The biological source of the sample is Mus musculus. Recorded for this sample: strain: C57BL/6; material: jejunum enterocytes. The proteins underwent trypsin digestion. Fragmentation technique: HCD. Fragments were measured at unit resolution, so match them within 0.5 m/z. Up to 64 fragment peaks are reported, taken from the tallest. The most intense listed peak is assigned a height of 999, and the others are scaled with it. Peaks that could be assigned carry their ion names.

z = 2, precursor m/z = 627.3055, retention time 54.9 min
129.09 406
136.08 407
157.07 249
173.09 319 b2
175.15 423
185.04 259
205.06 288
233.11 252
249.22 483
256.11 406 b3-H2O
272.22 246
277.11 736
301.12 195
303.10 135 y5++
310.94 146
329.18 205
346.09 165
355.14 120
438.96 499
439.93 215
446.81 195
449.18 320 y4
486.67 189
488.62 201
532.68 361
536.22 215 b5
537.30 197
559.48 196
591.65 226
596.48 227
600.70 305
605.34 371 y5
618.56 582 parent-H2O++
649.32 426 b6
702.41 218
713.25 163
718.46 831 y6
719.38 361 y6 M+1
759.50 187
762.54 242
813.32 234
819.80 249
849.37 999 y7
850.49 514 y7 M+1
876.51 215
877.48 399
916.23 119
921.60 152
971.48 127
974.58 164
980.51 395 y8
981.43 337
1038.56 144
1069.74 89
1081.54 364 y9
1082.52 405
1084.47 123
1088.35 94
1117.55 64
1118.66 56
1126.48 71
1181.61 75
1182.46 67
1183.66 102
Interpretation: ATTMMIRPADF
Posterior probability: 99%
Monoisotopic mass: 1252.5944 Da | Backbone bonds with an ion: 6 of 10 | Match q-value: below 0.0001 | Protein's organism: Mus musculus | Observed mass: 1252.596 Da | Residues whose order the peaks leave open: A1-T2, P8-F11